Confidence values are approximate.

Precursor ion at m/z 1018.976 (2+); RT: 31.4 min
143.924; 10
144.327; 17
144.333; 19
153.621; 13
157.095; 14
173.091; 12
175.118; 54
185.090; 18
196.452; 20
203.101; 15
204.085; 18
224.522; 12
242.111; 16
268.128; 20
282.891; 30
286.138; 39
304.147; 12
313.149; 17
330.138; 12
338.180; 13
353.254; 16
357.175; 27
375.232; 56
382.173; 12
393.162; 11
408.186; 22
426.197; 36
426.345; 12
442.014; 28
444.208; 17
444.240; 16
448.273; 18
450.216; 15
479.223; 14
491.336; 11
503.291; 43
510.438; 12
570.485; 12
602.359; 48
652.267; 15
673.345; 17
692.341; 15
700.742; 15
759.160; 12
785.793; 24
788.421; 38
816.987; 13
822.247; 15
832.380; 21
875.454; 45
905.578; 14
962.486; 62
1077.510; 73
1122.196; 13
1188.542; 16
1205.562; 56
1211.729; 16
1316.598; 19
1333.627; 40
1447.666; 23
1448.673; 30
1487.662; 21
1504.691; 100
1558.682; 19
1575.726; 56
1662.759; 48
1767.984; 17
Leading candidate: TTTASAGNQQDSSGEVQSLR
Reliability: very high
Could also be: none
Matched intensity: 60% | Bond coverage: 16 of 19 | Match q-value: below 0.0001 | Source protein: Coronin (coro1a, A0A671Y936) | Residues whose order the peaks leave open: G14-E15, S18-L19
What each peak is: 173.091 int(TA); 175.118 y(1); 185.090 b(2)-H2O; 203.101 b(2); 286.138 b(3)-H2O; 304.147 b(3); 330.138 int(SAGN); 357.175 b(4)-H2O; 375.232 y(3); 444.208 b(5)-H2O; 503.291 y(4); 602.359 y(5); 788.421 y(7); 832.380 b(9); 875.454 y(8); 962.486 y(9); 1077.510 y(10); 1188.542 y(11)-NH3; 1205.562 y(11); 1316.598 y(12)-NH3; 1333.627 y(12); 1447.666 y(13); 1448.673 y(13) 13C; 1487.662 y(14)-NH3; 1504.691 y(14); 1575.726 y(15); 1662.759 y(16)

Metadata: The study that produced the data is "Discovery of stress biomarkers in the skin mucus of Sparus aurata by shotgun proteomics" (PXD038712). The sample under study is from Sparus aurata. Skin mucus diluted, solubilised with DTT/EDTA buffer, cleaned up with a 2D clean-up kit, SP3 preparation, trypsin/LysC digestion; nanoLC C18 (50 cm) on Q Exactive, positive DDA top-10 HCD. Sample details: material: skin mucus; treatment: hypoxia. Proteolysis was carried out with trypsin. Which instrument? Q Exactive.